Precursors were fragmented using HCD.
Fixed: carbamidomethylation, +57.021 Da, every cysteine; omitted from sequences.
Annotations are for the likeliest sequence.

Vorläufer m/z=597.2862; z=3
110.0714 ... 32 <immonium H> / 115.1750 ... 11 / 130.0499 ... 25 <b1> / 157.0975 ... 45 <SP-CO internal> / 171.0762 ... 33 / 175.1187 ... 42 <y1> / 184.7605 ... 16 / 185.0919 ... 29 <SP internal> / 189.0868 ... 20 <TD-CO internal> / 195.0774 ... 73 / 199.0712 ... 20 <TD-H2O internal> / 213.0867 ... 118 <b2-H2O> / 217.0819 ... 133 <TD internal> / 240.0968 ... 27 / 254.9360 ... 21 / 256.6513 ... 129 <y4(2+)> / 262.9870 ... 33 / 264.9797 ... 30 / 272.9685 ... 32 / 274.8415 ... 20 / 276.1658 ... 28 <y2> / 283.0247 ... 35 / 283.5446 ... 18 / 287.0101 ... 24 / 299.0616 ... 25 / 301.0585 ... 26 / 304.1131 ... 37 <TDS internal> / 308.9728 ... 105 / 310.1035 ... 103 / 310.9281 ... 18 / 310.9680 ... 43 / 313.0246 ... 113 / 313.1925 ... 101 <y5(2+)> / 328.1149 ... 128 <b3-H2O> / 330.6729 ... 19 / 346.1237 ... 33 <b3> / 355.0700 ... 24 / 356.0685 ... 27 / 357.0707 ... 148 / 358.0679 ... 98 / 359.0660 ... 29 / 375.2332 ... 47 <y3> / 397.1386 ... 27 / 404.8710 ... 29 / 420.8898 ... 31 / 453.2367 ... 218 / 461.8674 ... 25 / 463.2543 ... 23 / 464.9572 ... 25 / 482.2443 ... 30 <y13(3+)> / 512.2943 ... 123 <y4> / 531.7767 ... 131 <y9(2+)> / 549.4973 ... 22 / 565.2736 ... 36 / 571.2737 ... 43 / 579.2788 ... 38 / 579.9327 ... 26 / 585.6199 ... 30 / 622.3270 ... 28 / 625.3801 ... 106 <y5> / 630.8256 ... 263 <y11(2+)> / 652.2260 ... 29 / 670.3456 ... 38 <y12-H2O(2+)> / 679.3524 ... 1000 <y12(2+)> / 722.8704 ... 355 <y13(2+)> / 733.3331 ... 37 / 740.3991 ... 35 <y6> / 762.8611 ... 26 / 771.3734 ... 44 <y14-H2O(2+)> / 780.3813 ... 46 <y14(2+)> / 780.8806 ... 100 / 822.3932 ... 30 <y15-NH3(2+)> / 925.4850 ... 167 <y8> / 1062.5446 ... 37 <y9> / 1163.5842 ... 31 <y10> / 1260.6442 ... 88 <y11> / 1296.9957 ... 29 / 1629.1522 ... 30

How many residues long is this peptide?
The peptide is 16 residues long.

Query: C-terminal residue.
Residue: arginine (R).

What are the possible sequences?
[Acetyl]-STDSPPTHGQDIHVTR, probability 99%